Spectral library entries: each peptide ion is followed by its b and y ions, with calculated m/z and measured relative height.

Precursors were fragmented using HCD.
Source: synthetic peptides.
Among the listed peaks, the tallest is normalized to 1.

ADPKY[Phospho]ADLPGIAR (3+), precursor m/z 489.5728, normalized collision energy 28
175.119 : 0.05 y1
187.071 : 0.11 b2
246.156 : 0.04 y2
257.161 : 0.95 y5(2+)
313.703 : 0.01 y6(2+)
328.128 : 0.07 b5(2+)
359.240 : 0.07 y3
416.262 : 0.48 y4
421.160 : 0.03 b7(2+)
477.702 : 0.02 b8(2+)
513.314 : 1.00 y5
592.297 : 0.02 y10(2+)
626.398 : 0.04 y6
640.824 : 0.27 y11(2+)
655.249 : 0.40 b5
726.286 : 0.03 b6
841.313 : 0.30 b7
954.397 : 0.09 b8
1055.492 : 0.03 y9

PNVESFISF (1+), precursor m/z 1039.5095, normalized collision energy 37
212.103 : 1.00 b2
253.118 : 0.04 y2
311.171 : 0.42 b3
440.214 : 0.16 b4
527.246 : 0.11 b5
674.314 : 0.02 b6

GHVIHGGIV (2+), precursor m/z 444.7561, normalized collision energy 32
118.086 : 0.12 y1
195.088 : 0.70 b2
231.170 : 0.06 y2
272.653 : 0.26 b5(2+)
294.156 : 0.35 b3
301.164 : 0.48 b6(2+)
329.675 : 1.00 b7(2+)
386.217 : 0.06 b8(2+)
407.240 : 0.18 b4
416.245 : 0.03 y8(2+)
482.272 : 0.17 y5
544.299 : 0.09 b5
595.356 : 0.06 y6
601.320 : 0.06 b6
658.342 : 0.38 b7
694.425 : 0.09 y7
771.426 : 0.06 b8

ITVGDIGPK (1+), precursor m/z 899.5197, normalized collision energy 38
147.113 : 0.12 y1
215.139 : 0.25 b2
244.166 : 0.61 y2
301.187 : 1.00 y3
371.229 : 0.04 b4
414.271 : 0.43 y4
486.256 : 0.10 b5
529.298 : 0.07 y5
586.320 : 0.12 y6
685.388 : 0.05 y7
786.436 : 0.05 y8

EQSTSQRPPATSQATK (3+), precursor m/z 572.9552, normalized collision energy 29
147.113 : 0.02 y1
248.160 : 0.03 y2
258.108 : 0.07 b2
319.198 : 0.01 y3
450.743 : 0.06 y9(2+)
528.793 : 0.17 y10(2+)
534.288 : 0.02 y5
592.823 : 0.24 y11(2+)
635.336 : 0.04 y6
636.339 : 0.71 y12(2+)
686.863 : 0.35 y13(2+)
706.373 : 0.02 y7
730.379 : 1.00 y14(2+)
803.426 : 0.05 y8
900.479 : 0.07 y9

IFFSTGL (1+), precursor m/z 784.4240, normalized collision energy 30
189.123 : 0.07 y2
261.160 : 1.00 b2
290.171 : 0.24 y3
377.203 : 0.26 y4
408.228 : 0.48 b3
495.260 : 0.18 b4
524.271 : 0.34 y5
596.308 : 0.20 b5
653.329 : 0.10 b6
671.340 : 0.05 y6

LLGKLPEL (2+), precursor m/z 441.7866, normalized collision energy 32
132.102 : 0.10 y1
227.175 : 0.10 b2
261.145 : 0.04 y2
358.197 : 1.00 y3
412.292 : 0.27 b4
471.281 : 0.15 y4
525.376 : 0.05 b5
599.376 : 0.02 y5
656.398 : 0.30 y6
751.471 : 0.03 b7
769.482 : 0.08 y7

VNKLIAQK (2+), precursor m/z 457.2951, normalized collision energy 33
147.113 : 0.50 y1
214.119 : 0.25 b2
275.171 : 0.23 y2
342.214 : 0.16 b3
346.208 : 0.81 y3
350.739 : 0.21 y6(2+)
407.761 : 0.63 y7(2+)
455.298 : 0.30 b4
459.293 : 0.76 y4
568.382 : 0.08 b5
572.377 : 1.00 y5
639.419 : 0.08 b6
700.472 : 0.76 y6
767.477 : 0.02 b7
814.515 : 0.37 y7

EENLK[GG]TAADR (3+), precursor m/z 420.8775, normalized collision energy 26
175.119 : 0.12 y1
216.614 : 0.02 y4(2+)
259.092 : 0.05 b2
267.138 : 0.05 y5(2+)
290.146 : 0.06 y2
361.183 : 0.48 y3
364.682 : 0.02 b5(2+)
373.135 : 0.08 b3
388.206 : 0.18 y6(2+)
415.206 : 0.05 b6(2+)
432.220 : 0.50 y4
444.749 : 0.05 y7(2+)
486.219 : 0.05 b4
501.770 : 0.04 y8(2+)
533.268 : 1.00 y5
566.291 : 0.01 y9(2+)
728.357 : 0.01 b5
775.406 : 0.02 y6

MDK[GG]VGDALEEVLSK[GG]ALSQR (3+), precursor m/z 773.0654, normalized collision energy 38
175.119 : 0.29 y1
303.178 : 0.14 y2
390.210 : 0.35 y3
408.738 : 0.04 y6(2+)
452.254 : 0.10 y7(2+)
489.213 : 0.24 b3
503.294 : 0.35 y4
574.331 : 0.64 y5
588.281 : 0.10 b4
816.469 : 0.27 y6
831.367 : 0.14 b7
903.501 : 1.00 y7
944.451 : 0.15 b8
1016.585 : 0.92 y8
1073.493 : 0.06 b9
1115.653 : 0.29 y9
1202.536 : 0.12 b10
1244.696 : 0.23 y10
1373.738 : 0.17 y11

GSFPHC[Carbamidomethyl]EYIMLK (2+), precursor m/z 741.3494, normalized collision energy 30
147.113 : 0.37 y1
260.197 : 0.30 y2
292.129 : 0.03 b3
391.237 : 0.21 y3
504.321 : 0.04 y4
526.241 : 0.04 b5
546.234 : 0.02 b9(2+)
547.262 : 0.36 y8(2+)
595.788 : 1.00 y9(2+)
667.385 : 0.06 y5
669.323 : 0.12 y10(2+)
796.427 : 0.04 y6
815.314 : 0.02 b7
956.458 : 0.25 y7
978.377 : 0.16 b8
1091.462 : 0.24 b9
1093.517 : 0.19 y8
1190.570 : 0.32 y9
1222.502 : 0.17 b10
1335.586 : 0.08 b11